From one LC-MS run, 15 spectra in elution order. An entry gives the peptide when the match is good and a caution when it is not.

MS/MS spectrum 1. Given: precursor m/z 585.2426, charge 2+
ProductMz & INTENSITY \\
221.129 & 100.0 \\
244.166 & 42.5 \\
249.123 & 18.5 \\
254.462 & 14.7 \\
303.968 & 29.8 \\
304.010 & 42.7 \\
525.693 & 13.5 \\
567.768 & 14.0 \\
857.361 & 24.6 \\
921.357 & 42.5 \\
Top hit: TFDDAM[+15.9949]NDPK
Posterior probability: 60%
Other possibilities: anything else (40%)
Explained peaks:
  221.129 a2
  244.166 y2
  249.123 b2
  857.361 y8-CH4SO
  921.357 y8

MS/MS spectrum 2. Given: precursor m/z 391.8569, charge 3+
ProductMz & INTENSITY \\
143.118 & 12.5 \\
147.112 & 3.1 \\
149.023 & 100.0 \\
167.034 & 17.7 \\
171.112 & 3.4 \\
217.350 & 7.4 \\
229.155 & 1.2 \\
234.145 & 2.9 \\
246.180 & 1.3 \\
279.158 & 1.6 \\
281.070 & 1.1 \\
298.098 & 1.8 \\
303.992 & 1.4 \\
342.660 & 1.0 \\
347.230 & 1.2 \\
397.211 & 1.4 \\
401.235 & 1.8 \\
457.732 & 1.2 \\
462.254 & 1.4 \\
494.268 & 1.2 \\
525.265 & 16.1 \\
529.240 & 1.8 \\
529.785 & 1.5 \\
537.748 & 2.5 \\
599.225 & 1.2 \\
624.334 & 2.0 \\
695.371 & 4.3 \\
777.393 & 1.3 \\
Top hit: VC[+57.0215]HDSLDTVK
Posterior probability: 90%
Other possibilities: none found
Modifications: carbamidomethylation on C2
Species: Danio rerio
Explained peaks:
  147.112 y1
  229.155 y2-NH3
  246.180 y2
  347.230 y3
  457.732 y8^2
  462.254 y4
  529.240 y9-NH3^2
  537.748 y9^2
  599.225 b5
  777.393 y7

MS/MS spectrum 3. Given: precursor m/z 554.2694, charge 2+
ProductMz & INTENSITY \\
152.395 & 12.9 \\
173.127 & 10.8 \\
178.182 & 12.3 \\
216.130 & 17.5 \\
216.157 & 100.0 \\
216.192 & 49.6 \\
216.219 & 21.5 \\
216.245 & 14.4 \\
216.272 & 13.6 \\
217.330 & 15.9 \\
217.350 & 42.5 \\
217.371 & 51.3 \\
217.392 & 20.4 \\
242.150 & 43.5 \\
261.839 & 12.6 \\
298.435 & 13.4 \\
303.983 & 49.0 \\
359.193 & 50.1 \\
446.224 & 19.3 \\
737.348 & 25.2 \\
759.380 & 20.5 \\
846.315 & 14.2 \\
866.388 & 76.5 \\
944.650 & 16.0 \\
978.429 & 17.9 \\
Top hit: LQEGYASPDK
Posterior probability: 90%
Other possibilities: none found
Modifications: none
Species: Danio rerio
Explained peaks:
  242.150 b2
  359.193 y3
  446.224 y4
  737.348 y7
  866.388 y8

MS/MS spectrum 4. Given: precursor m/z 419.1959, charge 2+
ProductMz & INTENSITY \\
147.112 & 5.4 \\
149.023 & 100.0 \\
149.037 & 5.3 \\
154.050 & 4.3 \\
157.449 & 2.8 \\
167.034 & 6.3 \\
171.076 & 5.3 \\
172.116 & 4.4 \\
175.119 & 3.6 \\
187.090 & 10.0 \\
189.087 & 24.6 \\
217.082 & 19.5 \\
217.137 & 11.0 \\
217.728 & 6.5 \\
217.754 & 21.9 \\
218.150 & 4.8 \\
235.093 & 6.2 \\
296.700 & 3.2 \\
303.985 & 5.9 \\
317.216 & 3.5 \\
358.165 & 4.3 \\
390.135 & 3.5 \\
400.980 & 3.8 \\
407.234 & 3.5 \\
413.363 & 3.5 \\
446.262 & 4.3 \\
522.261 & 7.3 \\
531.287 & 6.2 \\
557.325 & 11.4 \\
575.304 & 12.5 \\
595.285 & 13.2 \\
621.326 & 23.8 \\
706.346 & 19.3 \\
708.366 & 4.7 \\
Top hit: MMEEVAK
Posterior probability: 90%
Other possibilities: none found
Modifications: none
Species: Danio rerio
Explained peaks:
  147.112 y1
  218.150 y2
  235.093 a2
  317.216 y3
  446.262 y4
  575.304 y5
  706.346 y6

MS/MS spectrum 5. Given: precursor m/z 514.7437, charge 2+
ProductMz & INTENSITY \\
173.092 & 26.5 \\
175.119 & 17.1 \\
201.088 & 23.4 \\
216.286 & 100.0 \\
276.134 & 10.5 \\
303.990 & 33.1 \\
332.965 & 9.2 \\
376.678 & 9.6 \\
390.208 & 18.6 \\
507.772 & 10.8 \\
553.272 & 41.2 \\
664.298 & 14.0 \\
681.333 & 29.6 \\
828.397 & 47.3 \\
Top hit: AEFQYSQR
Posterior probability: 99%
Other possibilities: none found
Modifications: none
Explained peaks:
  173.092 a2
  175.119 y1
  201.088 b2
  276.134 int FQ
  390.208 y3
  553.272 y4
  664.298 y5-NH3
  681.333 y5
  828.397 y6

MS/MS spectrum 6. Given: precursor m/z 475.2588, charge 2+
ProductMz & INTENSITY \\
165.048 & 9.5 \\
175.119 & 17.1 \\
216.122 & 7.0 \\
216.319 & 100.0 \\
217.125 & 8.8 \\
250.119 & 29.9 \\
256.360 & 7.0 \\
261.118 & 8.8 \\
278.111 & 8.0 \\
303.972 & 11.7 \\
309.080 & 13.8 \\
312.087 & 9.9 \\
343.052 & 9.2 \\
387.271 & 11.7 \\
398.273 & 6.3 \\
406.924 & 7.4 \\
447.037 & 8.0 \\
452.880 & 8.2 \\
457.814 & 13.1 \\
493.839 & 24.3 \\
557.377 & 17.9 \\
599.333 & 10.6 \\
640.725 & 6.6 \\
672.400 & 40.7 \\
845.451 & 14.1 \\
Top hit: NYDGLIVR
Posterior probability: 95%
Other possibilities: none found
Modifications: none
Species: Danio rerio
Explained peaks:
  175.119 y1
  250.119 a2
  278.111 b2
  387.271 y3
  557.377 y5
  672.400 y6

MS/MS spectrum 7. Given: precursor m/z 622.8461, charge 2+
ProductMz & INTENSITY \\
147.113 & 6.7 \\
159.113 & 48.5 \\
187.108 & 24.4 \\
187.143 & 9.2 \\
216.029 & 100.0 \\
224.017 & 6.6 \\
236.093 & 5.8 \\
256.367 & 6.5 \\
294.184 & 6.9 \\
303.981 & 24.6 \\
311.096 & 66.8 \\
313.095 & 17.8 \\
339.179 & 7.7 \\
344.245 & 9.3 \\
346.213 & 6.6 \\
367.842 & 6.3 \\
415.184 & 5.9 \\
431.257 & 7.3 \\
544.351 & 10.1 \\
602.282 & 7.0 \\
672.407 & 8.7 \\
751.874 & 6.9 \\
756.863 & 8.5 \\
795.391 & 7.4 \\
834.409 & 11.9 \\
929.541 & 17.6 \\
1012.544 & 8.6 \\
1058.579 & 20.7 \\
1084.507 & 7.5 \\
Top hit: SVEGSLQLAVNK
Posterior probability: 99%
Other possibilities: none found
Modifications: none
Species: Danio rerio
Explained peaks:
  147.113 y1
  159.113 a2
  187.108 b2
  431.257 y4
  544.351 y5
  672.407 y6
  929.541 y9
  1058.579 y10

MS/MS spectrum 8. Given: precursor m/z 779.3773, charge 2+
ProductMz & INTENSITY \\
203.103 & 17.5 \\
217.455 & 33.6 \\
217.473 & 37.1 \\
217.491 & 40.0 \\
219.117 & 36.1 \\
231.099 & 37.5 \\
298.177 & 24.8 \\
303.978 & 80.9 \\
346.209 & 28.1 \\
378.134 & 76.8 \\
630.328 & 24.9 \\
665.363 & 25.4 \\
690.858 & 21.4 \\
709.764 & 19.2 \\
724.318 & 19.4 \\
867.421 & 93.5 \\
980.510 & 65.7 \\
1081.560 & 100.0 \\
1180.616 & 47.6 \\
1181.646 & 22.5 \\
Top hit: TEM[+15.9949]VTISDTFAAQK
Posterior probability: 99%
Other possibilities: none found
Modifications: oxidation on M3
Species: Danio rerio
Explained peaks:
  203.103 a2
  231.099 b2
  346.209 y3
  378.134 b3
  665.363 y6
  867.421 y8
  980.510 y9
  1081.560 y10
  1180.616 y11

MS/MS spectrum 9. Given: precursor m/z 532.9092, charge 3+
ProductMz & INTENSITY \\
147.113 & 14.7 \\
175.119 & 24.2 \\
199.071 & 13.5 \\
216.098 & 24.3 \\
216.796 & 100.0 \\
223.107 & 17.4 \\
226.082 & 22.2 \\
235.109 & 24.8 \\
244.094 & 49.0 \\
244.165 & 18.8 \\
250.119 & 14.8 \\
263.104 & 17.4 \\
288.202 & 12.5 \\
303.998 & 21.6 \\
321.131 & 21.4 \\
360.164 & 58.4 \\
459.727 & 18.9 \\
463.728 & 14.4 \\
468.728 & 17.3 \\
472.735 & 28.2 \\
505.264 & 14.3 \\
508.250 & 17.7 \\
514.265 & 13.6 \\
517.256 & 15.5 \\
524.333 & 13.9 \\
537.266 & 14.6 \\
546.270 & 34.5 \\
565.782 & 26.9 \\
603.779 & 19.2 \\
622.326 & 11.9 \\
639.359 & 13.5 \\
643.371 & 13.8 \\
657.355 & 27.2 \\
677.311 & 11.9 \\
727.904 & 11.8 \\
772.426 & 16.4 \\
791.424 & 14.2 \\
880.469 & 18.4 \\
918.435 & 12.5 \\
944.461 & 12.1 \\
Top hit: NEFDFGTM[+15.9949]DHVIR
Posterior probability: 99%
Other possibilities: none found
Modifications: oxidation on M8
Species: Danio rerio
Explained peaks:
  175.119 y1
  216.098 a2
  226.082 b2-H2O
  244.094 b2
  288.202 y2
  463.728 y8-H2O^2
  472.735 y8^2
  524.333 y4
  537.266 y9-H2O^2
  546.270 y9^2
  603.779 y10^2
  622.326 y5-NH3
  639.359 y5
  677.311 y11^2
  880.469 y8-CH4SO
  944.461 y8

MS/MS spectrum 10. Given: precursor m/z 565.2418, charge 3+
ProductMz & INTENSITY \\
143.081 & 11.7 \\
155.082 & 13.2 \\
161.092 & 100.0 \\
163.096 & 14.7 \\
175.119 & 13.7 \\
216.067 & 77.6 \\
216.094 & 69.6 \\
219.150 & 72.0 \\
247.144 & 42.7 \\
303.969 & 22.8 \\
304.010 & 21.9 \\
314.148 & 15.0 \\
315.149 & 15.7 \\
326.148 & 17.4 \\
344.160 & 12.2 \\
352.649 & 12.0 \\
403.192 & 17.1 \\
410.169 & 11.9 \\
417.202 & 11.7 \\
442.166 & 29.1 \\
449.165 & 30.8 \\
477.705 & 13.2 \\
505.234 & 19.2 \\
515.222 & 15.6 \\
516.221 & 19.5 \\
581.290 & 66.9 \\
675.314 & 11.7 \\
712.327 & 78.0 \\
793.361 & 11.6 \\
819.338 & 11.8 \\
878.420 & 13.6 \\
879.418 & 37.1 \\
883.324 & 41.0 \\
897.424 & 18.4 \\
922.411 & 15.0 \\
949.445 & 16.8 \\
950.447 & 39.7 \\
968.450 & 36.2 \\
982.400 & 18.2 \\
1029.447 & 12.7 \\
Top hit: YGREDM[+15.9949]DVMGMAFR
Posterior probability: 90%
Other possibilities: none found
Modifications: oxidation on M6
Species: Danio rerio
Explained peaks:
  175.119 y1
  442.166 b7^2
  581.290 y5
  712.327 y6
  883.324 b7
  982.400 b8

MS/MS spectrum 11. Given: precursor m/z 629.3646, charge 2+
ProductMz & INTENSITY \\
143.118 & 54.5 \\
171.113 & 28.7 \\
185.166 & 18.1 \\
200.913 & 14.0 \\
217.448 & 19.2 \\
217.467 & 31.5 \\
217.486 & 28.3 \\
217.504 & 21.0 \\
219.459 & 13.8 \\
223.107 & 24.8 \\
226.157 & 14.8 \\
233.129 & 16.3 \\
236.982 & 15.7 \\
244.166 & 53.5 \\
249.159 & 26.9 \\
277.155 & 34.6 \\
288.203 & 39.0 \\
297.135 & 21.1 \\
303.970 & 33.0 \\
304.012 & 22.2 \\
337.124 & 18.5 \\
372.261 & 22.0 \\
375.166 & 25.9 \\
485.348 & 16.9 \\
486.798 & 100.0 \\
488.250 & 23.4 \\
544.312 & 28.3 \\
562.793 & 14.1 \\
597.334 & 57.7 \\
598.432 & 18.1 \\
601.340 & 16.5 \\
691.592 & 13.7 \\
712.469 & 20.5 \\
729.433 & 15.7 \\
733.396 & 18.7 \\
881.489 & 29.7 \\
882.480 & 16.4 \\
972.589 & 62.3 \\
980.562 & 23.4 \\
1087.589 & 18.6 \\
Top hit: GLDPYNILKPK
Posterior probability: 99%
Other possibilities: none found
Modifications: none
Species: Danio rerio
Explained peaks:
  143.118 a2
  171.113 b2
  226.157 y2-H2O
  244.166 y2
  372.261 y3
  375.166 int PYN
  485.348 y4
  486.798 y8^2
  488.250 int PYNI
  544.312 y9^2
  598.432 y5
  712.469 y6
  729.433 int PYNILK
  972.589 y8

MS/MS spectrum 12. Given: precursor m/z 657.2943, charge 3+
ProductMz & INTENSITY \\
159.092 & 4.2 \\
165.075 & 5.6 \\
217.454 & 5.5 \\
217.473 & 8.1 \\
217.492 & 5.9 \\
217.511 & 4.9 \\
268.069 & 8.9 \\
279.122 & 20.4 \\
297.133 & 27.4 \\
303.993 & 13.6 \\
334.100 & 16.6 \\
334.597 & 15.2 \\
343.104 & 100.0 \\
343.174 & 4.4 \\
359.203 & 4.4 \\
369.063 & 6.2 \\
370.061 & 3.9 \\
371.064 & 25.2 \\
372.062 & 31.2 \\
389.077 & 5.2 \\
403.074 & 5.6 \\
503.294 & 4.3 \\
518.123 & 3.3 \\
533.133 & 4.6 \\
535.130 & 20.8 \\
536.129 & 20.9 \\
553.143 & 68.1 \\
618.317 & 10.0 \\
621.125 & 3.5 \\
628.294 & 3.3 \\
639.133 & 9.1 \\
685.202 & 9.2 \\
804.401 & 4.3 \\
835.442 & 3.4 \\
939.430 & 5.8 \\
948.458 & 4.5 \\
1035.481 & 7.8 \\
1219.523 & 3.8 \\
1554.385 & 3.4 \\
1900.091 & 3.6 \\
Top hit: VSPDGTAFC[+57.0215]SGSWDNTLR
Posterior probability: 90%
Other possibilities: none found
Modifications: carbamidomethylation on C9
Species: Danio rerio
Explained peaks:
  159.092 imm W
  503.294 y4
  618.317 y5
  628.294 b7
  804.401 y6
  948.458 y8
  1035.481 y9

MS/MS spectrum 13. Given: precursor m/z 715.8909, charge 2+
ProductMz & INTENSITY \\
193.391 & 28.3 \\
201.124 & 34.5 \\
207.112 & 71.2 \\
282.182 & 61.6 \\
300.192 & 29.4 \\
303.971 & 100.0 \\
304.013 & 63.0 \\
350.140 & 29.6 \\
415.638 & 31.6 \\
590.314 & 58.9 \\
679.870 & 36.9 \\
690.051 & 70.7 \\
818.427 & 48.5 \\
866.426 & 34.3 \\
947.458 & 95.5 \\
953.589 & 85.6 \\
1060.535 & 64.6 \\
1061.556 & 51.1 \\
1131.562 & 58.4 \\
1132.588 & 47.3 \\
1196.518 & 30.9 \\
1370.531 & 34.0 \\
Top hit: LSVALEEVTENVK
Posterior probability: 99%
Other possibilities: none found
Modifications: none
Species: Danio rerio
Explained peaks:
  201.124 b2
  282.182 b3-H2O
  300.192 b3
  590.314 y5
  818.427 y7

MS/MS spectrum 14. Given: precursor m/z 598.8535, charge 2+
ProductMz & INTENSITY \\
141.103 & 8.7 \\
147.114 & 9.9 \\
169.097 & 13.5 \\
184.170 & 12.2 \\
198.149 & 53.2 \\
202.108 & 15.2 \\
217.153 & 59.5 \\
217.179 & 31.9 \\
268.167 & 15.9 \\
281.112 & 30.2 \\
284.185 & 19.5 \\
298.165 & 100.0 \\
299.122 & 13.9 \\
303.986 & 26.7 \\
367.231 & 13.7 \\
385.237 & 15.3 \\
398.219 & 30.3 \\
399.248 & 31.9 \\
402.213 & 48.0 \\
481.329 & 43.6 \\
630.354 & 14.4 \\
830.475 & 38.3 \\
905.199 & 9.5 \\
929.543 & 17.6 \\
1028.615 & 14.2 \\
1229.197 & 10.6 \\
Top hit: APVVSIAVLDGR
Posterior probability: 90%
Other possibilities: none found
Modifications: none
Species: Danio rerio
Explained peaks:
  141.103 a2
  169.097 b2
  268.167 b3
  367.231 b4
  630.354 y6
  830.475 y8
  929.543 y9
  1028.615 y10

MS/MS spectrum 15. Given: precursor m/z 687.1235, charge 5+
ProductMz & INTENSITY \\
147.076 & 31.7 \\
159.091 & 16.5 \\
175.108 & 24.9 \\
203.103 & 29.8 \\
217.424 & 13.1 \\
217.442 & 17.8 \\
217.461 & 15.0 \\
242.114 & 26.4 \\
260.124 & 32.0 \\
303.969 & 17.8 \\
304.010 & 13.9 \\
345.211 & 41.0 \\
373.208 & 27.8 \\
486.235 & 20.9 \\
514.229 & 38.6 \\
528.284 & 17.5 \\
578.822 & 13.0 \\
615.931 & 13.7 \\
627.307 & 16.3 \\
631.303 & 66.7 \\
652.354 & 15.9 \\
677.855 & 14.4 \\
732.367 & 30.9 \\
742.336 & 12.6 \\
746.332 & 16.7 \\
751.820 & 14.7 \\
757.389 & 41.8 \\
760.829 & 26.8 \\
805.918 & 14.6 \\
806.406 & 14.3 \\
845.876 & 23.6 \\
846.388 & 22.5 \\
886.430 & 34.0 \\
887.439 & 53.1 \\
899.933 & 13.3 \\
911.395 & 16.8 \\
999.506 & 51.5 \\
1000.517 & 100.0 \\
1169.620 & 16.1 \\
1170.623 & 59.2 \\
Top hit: EGSTHNWQHVTDQIGMFC[+57.0215]FTGLKPEQVER
Posterior probability: 90%
Other possibilities: none found
Modifications: carbamidomethylation on C18
Explained peaks:
  159.091 imm W
  578.822 y10^2
  652.354 y11^2
  732.367 y12^2
  751.820 b13-H2O^2
  757.389 y6
  760.829 b13^2
  805.918 y13^2
  845.876 b15^2
  899.933 y15^2
  911.395 b16^2
Further peaks fit a co-eluting peptide: TTGIIETQFSFK [z=2] - b2 203.103, b3 260.124, b4 373.208, y4 528.284, y7 886.430, y10 1169.620

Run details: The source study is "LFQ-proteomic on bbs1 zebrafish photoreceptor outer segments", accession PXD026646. This sample is of Danio rerio origin. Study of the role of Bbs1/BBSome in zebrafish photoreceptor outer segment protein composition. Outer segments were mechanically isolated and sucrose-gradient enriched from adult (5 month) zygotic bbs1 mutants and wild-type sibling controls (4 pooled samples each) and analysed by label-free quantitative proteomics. Sample details: material: photoreceptor outer segments (retina); genotype: wild type sibling; time: adult, 5 months; extract: sucrose gradient enriched outer segments. The digest was prepared with trypsin. Fragmentation: HCD; instrument: Q Exactive HF.